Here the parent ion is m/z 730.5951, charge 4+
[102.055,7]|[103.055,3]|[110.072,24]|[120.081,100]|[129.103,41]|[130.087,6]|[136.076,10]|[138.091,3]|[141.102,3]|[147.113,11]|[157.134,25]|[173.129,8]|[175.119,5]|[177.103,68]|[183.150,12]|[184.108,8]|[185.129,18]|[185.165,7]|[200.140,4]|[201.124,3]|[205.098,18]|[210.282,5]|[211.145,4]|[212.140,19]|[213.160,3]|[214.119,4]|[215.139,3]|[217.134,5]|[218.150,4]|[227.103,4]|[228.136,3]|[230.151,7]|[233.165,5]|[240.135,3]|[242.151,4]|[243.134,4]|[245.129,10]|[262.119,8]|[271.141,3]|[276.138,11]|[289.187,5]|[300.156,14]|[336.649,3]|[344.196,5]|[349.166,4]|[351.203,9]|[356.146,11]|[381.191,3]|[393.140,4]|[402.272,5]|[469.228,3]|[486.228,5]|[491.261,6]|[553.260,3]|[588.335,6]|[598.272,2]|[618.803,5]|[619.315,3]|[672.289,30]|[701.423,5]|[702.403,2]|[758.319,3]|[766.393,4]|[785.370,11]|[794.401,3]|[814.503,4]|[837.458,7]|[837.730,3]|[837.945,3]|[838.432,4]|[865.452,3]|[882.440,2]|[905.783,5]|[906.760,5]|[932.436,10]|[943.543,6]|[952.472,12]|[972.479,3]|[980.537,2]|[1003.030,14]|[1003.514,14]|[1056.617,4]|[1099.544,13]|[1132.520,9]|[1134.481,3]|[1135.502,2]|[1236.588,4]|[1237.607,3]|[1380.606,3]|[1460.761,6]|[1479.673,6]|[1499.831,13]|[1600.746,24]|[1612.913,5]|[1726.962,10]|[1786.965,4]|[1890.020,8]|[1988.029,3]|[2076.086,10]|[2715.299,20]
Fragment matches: y1 +K 147.113, y3 +GF 351.203, y5 +SD 553.260, y7 +IQ 794.401, y8 +A 865.452, y9 +S 952.472, y10 +F 1099.544, y11 +H 1236.588, y11^2 618.803, y22^3 837.730, y24 +GF 2715.299, b2 +GF 205.098, b3 +G 262.119, y1-18 129.103, y1-17 130.087, a2 177.103, immonium E 102.055, immonium H 110.072, immonium F 120.081
ID: GFGFIEREN[Deamidated]GDDVFVHFSAIQSDGFK
Certainty: 40%
Measured neutral mass: 2918.351 Da

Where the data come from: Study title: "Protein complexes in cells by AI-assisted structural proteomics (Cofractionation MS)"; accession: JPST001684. Source species: Bacillus subtilis subsp. subtilis str. 168. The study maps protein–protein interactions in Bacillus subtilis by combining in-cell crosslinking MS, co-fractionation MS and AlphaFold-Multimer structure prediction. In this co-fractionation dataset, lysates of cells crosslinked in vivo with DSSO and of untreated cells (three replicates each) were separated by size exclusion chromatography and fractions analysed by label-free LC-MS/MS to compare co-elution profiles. Sample conditions: strain: 168. Proteins were digested with trypsin. Instrument of acquisition: Q Exactive.